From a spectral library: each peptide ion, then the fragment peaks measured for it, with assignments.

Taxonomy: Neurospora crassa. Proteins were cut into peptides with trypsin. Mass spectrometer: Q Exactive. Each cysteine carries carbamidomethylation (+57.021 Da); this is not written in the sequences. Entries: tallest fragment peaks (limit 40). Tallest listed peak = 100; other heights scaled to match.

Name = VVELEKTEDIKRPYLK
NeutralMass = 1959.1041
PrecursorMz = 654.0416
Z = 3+
peak mass/charge rel_int annotation
1 102.056 9 imm E
2 110.072 10
3 129.103 74 y1-H2O
4 130.087 19 y1-NH3
5 147.113 24 y1
6 171.150 100 a2
7 197.130 9
8 199.145 50 b2
9 201.124 10 VE-CO internal
10 209.105 20
11 212.104 11
12 215.140 26 EL-CO internal
13 229.119 17 VE internal
14 240.135 29
15 243.134 14 EL internal
16 244.167 12
17 266.125 14
18 328.188 15 b3
19 459.301 13 y7^2
20 520.315 15 y4
21 631.862 12 y10^2
22 676.415 13 y5
23 691.359 8
24 695.908 17 y11^2
25 751.429 9 y12-H2O^2
26 751.919 9 y12-NH3^2
27 760.427 13 y12^2
28 804.514 14 y6
29 808.451 7 y13-NH3^2
30 816.973 16 y13^2
31 817.950 8
32 854.423 9
33 872.489 18 y14-H2O^2
34 881.492 22 y14^2
35 917.600 15 y7
36 968.455 8
37 1032.620 12 y8
38 1065.523 9
39 1161.668 11 y9
40 1262.715 26 y10
Assignment confidence: 99%

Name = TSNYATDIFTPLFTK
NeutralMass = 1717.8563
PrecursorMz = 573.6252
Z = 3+
peak mass/charge rel_int annotation
1 110.072 11
2 116.071 4 y2-NH3^2
3 120.081 100 imm F
4 129.103 21 y1-H2O
5 130.087 8 y1-NH3
6 136.076 19 imm Y
7 147.113 15 y1
8 159.092 7
9 161.093 8 a2
10 171.114 6
11 175.120 9
12 176.108 9
13 183.150 15 PL-CO internal
14 184.074 17
15 187.145 4
16 189.088 6 b2
17 201.124 10
18 207.113 4
19 211.145 21 PL internal
20 221.129 12 FT-CO internal
21 248.161 13 y2
22 249.123 7 FT internal
23 250.119 9 NY-CO internal
24 278.115 7 NY internal
25 303.132 7 b3
26 303.187 8 y5^2
27 349.151 5 NYA internal
28 358.213 10 PLF internal
29 395.230 18 y3
30 438.199 5 a4
31 441.249 6
32 459.262 7 IFTP internal
33 466.196 6 b4
34 508.313 7 y4
35 537.228 5 b5
36 605.368 39 y5
37 706.417 15 y6
38 753.303 5 b7
39 835.476 8 y7-H2O
40 853.482 8 y7
Assignment confidence: 99%